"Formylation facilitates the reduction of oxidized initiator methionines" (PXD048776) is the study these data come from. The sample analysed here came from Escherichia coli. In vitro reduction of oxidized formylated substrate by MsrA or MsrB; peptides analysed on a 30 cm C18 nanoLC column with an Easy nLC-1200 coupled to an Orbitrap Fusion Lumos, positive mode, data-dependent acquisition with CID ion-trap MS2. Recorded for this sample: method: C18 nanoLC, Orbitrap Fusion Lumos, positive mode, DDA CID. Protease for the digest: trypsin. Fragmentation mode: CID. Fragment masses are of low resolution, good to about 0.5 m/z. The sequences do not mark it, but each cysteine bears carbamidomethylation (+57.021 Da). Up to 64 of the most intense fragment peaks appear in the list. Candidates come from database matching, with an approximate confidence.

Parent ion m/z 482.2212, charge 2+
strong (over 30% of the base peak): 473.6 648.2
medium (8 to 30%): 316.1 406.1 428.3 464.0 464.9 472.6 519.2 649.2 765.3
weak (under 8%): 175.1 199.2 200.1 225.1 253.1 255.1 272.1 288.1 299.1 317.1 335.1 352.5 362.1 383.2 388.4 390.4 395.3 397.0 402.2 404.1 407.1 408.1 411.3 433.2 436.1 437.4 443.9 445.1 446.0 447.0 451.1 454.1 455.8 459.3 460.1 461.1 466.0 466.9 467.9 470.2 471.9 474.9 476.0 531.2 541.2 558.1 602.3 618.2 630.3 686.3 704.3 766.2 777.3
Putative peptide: WEEIACR 0.99
Formula: C41H62N12O13S; Calculated monoisotopic mass: 962.4280 Da; Matched intensity: 26%; Source protein: Epimerase family protein YfcH (yfcH, P77775); Neutral mass: 962.428 Da; Order taken from the database: C6-R7
Peak assignments: 335.1 is y2 | 406.1 is y3 | 519.2 is y4 | 648.2 is y5 | 777.3 is y6 | 316.1 is b2 | 445.1 is b3 | 558.1 is b4 | 630.3 is y5-H2O | 288.1 is a2 | 407.1 is y3 iso1 | 649.2 is y5 iso1